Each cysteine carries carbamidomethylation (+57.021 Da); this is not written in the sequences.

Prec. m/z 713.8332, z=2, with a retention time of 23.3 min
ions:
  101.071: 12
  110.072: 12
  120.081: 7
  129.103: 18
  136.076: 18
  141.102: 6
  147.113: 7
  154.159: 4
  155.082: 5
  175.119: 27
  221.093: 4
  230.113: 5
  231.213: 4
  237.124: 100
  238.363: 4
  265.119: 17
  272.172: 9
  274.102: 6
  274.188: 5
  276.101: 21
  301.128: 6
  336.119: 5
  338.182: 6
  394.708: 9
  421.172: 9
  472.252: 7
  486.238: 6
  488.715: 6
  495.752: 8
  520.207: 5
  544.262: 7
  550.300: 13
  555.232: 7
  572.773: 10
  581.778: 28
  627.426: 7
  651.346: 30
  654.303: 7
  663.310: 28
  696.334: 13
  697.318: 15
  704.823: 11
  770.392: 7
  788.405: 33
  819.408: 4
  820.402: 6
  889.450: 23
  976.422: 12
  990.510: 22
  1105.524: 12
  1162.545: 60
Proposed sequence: TYGDTTHTFVER (0.99)
Modifications: none | Precursor error: -0.4 ppm | Matched intensity: 71% | Bonds covered: 9 of 11 | Precursor neutral mass: 1425.652 Da
Ions assigned:
imm H	110.072
imm F	120.081
imm Y	136.076
y1	175.119
internal YG	221.093
a2	237.124
b2	265.119
internal GDT	274.102
internal YGD	336.119
y6(2+)	394.708
y8(2+)	495.752
b5-18	520.207
y9-18(2+)	544.262
y4	550.300
y10-18(2+)	572.773
y10(2+)	581.778
y5	651.346
y11-18(2+)	654.303
y11(2+)	663.310
precursor-18(2+)	704.823
y6-18	770.392
y6	788.405
y7	889.450
y8	990.510
y9	1105.524
y10	1162.545

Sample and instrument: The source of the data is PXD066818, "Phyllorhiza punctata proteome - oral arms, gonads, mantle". Proteolytic enzyme: trypsin. What were the spectra measured on? Q Exactive HF.